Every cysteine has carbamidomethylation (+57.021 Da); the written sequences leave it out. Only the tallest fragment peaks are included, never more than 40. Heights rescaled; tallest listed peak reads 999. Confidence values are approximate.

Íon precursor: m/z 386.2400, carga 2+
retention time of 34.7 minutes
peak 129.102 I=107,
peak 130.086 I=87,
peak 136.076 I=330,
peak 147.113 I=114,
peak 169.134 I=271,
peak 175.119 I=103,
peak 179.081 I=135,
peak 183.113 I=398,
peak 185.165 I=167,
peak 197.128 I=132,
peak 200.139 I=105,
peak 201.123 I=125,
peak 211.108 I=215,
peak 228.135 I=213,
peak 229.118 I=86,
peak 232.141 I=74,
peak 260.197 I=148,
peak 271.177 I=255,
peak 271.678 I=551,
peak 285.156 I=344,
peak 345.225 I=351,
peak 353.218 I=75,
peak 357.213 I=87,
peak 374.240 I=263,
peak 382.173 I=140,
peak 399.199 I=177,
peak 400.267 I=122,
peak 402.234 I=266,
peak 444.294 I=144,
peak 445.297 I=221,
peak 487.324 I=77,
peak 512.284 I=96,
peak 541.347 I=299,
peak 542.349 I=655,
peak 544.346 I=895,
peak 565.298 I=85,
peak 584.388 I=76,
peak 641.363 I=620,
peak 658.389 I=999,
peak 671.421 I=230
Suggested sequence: LNGLNIK
ID confidence: confident
Error: +0.5 ppm | Cleavages seen: 6 of 6 | Observed mass: 770.465 Da
Labelled peaks:
| m/z | ion |
|---|---|
| 658.389 | y6 |
| 544.346 | y5 |
| 641.363 | y6-NH3 |
| 285.156 | b3 |
| 374.240 | y3 |
| 211.108 | b2-NH3 |
| 228.135 | b2 |
| 399.199 | NGLN internal |
| 260.197 | y2 |
| 147.113 | y1 |
| 129.102 | y1-H2O |
| 200.139 | a2 |
| 512.284 | b5 |
| 130.086 | y1-NH3 |
| 357.213 | y3-NH3 |
| 487.324 | y4 |

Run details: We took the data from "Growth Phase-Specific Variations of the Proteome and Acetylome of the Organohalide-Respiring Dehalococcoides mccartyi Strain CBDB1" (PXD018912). The sample analysed here came from Dehalococcoides mccartyi CBDB1. Digestion of the proteins employed trypsin.